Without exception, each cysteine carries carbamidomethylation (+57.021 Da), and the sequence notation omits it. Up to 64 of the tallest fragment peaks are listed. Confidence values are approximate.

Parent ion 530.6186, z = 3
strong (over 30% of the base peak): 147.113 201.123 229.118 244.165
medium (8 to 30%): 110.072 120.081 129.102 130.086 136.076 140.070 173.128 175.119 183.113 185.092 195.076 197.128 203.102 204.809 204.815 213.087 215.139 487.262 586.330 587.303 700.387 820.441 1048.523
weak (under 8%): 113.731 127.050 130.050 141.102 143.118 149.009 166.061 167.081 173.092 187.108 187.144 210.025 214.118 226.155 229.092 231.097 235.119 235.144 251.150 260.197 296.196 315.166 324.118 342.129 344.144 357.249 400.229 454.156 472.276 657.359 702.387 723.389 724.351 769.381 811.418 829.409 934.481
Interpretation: DLLTVNNPHVSPQR (prob. 99%)
Chemical formula: C68H112N22O22; Theoretical neutral mass: 1588.8322 Da; Matched intensity: 36%; Bonds covered: 9 of 13; Precursor neutral mass: 1588.834 Da; Order taken from the database: D1-L2, L3-V5, P12-Q13
Marked peaks:
imm. H	110.072
y1+	175.119
a2+	201.123
b2+	229.118
internal TVN	315.166
y3+	400.229
y4+	487.262
y5+	586.330
b11-NH3++	587.303
y6+	723.389
y7+	820.441
y8+	934.481
y9+	1048.523

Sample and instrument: Digestion: trypsin. MS/MS acquired on Q Exactive.